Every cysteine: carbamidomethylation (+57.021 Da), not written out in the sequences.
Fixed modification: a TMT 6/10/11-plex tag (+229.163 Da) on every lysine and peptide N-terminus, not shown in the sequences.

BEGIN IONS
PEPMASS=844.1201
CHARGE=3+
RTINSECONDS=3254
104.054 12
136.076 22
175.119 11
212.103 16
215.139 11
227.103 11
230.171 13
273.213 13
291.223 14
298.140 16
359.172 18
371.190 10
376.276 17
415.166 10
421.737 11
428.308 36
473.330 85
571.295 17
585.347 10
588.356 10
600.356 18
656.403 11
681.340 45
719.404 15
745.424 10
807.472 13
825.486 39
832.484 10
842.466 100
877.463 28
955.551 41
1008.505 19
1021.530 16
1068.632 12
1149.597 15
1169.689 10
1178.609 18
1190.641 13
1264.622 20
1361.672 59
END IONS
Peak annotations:
842.466 → b6
1361.672 → y12
681.340 → y12²⁺
955.551 → b7
428.308 → b2
1264.622 → y11
1021.530 → y9
1149.597 → y10
230.171 → whole tag
1068.632 → b8
104.054 → imm M
215.139 → internal-IT
175.119 → y1
656.403 → b4
745.424 → y7
415.166 → internal-PMAD
1169.689 → b9
Rank 1: VVPMADIITPN(deam)QFEAELLSGR 98%
Mods: deamidation on N11
Chemical formula: C110[13C]4H185N26[15N]O35S
Precursor error: +1.3 ppm
Bonds covered: 11 of 20
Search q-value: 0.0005
Observed mass: 2529.338 Da
Order not shown by the fragments: V1-V2, P3-M4, A5-D6, F13-E14, A15-G20

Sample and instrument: The sample analysed here came from Rattus norvegicus. The sample: material: adenohypophysis; multiplexed conditions: negative control and GnRH (gonadorelin) treated. Proteolysis: trypsin. The fragmentation method was HCD, and the measurements were made on Q Exactive HF.